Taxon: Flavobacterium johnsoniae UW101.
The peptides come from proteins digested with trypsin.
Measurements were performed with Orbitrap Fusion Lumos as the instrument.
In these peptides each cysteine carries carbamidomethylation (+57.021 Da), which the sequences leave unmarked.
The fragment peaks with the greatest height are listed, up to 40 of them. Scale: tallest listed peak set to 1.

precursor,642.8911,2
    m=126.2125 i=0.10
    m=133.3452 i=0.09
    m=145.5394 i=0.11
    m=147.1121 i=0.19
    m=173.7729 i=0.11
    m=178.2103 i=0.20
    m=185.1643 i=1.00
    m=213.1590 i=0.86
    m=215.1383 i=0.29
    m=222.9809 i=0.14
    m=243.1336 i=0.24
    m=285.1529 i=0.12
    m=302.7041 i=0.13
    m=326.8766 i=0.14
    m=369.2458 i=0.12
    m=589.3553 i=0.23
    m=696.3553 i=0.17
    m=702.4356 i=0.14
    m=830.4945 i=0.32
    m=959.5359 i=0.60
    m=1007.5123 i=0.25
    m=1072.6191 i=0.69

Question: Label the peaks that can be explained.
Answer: 147.1121 -> y1 +K; 589.3553 -> y5; 702.4356 -> y6 +I; 830.4945 -> y7 +Q; 959.5359 -> y8 +E; 1072.6191 -> y9 +L; 213.1590 -> b2 +VL; 185.1643 -> a2; 215.1383 -> internal TI; 243.1336 -> internal LE

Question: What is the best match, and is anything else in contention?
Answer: VLLEQIETIVK (prob. 99%)

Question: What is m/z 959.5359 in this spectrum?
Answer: The peak at m/z 959.5359 comes from y8, that is, the last 8 residues (EQIETIVK), charge 1+.

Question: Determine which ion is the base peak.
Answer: m/z 185.1643 is identified as a2, representing the first 2 residues (VL), charge 1+, minus CO.

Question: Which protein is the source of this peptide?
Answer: Helicase HerA-like C-terminal domain-containing protein (Fjoh_0494, A5FMP5), residues 302 to 312.